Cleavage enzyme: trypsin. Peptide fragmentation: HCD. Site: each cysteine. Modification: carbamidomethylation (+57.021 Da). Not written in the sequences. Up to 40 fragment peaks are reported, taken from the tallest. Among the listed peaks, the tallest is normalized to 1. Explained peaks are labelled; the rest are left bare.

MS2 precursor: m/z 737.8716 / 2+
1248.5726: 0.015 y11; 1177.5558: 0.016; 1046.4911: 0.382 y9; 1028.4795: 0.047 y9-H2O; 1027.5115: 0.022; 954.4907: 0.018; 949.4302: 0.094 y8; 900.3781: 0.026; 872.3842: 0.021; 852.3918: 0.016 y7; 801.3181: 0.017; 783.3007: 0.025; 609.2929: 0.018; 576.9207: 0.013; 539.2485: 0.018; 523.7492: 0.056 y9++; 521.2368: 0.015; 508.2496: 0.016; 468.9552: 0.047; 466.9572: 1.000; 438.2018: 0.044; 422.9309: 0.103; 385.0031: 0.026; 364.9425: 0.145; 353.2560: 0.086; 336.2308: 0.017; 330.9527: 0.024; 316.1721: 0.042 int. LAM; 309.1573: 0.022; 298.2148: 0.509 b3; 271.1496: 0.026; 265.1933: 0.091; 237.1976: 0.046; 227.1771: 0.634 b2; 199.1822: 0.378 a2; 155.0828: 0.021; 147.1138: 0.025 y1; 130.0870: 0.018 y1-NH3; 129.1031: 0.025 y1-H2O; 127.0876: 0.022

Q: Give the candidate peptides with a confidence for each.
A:
1) LLAMPPN(+0.98)ETCTVK, 99%

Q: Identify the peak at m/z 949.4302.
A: That's y8 at m/z 949.4302, in other words the last 8 residues (PNETCTVK), charge 1+.

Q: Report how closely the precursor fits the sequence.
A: Since the calculated m/z is 737.8676, the error works out to +5.4 ppm.

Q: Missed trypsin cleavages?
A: Zero.